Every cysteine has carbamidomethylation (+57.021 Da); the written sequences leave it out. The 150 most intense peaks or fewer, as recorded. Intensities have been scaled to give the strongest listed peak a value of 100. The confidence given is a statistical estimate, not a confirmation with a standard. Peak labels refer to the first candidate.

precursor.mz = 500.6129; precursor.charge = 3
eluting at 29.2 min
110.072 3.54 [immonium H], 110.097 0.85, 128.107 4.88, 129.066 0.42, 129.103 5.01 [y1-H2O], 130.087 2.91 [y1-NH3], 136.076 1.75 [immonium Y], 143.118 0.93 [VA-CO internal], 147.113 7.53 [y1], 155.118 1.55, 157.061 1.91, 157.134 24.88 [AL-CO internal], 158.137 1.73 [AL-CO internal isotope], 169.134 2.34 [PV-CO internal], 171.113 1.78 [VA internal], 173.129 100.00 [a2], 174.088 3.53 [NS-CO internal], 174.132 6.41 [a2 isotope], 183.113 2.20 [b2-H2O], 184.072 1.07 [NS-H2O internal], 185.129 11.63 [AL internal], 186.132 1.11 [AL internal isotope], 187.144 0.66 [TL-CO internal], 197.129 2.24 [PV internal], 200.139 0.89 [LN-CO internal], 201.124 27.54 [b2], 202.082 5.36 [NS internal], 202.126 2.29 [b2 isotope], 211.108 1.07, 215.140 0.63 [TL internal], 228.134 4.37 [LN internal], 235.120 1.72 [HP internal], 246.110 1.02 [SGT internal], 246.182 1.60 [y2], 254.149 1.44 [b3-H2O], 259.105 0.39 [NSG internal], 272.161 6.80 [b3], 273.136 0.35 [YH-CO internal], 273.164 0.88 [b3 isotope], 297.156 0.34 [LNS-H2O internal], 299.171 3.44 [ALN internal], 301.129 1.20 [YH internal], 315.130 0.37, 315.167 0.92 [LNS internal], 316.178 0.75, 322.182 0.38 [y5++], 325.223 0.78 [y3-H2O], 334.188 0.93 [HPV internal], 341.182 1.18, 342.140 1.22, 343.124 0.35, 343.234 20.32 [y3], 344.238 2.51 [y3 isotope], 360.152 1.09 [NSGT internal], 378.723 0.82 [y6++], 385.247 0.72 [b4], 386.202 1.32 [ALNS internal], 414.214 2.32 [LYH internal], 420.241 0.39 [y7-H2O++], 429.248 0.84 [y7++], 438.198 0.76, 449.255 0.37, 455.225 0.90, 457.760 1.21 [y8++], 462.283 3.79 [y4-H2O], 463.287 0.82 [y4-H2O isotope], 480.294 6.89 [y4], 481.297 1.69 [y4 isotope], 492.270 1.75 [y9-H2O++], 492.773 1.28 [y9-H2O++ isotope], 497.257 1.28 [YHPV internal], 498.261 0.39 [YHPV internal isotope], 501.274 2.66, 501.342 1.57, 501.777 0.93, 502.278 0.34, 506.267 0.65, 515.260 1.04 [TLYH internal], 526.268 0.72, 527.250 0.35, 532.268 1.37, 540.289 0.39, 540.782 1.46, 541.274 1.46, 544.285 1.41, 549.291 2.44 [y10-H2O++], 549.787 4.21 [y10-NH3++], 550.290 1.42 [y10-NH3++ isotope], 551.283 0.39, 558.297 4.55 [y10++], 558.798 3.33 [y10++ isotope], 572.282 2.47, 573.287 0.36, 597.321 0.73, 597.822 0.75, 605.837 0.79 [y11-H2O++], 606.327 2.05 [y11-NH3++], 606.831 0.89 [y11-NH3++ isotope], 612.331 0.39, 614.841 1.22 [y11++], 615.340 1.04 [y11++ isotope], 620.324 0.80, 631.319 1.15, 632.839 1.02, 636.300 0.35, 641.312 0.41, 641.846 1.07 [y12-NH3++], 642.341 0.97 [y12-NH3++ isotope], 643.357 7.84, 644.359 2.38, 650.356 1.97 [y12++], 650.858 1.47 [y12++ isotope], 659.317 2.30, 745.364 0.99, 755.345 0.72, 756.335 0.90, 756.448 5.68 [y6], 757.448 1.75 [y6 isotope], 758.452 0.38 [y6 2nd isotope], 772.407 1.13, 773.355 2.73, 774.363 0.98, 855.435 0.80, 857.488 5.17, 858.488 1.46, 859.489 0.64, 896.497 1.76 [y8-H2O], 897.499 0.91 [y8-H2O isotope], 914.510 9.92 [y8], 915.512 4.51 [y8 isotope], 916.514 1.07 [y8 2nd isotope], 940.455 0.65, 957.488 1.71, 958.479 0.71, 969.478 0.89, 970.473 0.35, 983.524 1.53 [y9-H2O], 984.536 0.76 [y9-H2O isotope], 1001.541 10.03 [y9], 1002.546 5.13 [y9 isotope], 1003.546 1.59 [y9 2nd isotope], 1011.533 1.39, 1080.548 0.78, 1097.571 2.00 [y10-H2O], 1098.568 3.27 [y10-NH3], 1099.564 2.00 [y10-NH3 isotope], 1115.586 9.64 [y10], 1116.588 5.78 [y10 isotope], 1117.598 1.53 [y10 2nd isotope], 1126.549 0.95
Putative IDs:
#1 TVALNSGTLYHPVK | 99%
Mods: none; Bonds covered: 12 of 13; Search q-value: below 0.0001; Taxon: Photorhabdus laumondii; Measured neutral mass: 1498.817 Da; Order not fixed by the main ion series: T1-V2

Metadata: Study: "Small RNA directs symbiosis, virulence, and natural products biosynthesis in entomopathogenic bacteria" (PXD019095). Sample origin: Photorhabdus laumondii. Protein cleavage by trypsin. MS/MS acquired on Q Exactive.